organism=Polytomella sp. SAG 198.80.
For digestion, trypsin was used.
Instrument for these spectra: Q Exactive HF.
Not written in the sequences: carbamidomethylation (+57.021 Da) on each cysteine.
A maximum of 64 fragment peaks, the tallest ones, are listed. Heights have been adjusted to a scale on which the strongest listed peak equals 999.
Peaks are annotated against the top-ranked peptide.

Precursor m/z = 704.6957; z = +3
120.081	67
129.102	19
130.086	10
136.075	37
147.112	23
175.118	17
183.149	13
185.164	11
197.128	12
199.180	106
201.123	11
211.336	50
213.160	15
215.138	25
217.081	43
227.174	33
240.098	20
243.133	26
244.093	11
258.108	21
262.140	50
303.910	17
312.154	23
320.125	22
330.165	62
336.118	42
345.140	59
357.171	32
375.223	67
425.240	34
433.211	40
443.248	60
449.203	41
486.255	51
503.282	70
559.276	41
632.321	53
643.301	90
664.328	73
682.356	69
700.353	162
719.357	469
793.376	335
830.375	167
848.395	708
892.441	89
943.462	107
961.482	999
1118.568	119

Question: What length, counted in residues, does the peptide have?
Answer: Residues: 18.

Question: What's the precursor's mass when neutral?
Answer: From (m/z − 1.00728) × 3 we get 2111.065 Da.

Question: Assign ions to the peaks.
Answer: 120.081 (F immonium); 129.102 (y1-H2O); 130.086 (y1-NH3); 136.075 (Y immonium); 147.112 (y1); 199.180 (a2); 201.123 (internal IS); 215.138 (internal EL-CO); 217.081 (internal SE); 227.174 (b2); 240.098 (internal EQ-H2O); 243.133 (internal EL); 258.108 (internal EQ); 262.140 (y2); 312.154 (internal ISE-H2O); 320.125 (internal GDF); 330.165 (internal ISE); 336.118 (internal YGD); 345.140 (internal SEQ); 375.223 (y3); 425.240 (b4-H2O); 443.248 (b4); 449.203 (internal LYGD); 486.255 (y4-NH3); 503.282 (y4); 632.321 (y5); 719.357 (y6); 830.375 (y7-H2O); 848.395 (y7); 943.462 (y16++); 961.482 (y8)

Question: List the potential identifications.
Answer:
1. LISELYGDFILESEQIDK - 99%

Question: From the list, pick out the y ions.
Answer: y1, y2, y3, y4, y5, y6, y7, y8 and y16.

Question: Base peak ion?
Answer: mz=961.482; ion=y8; description=the last 8 residues (LESEQIDK), charge 1+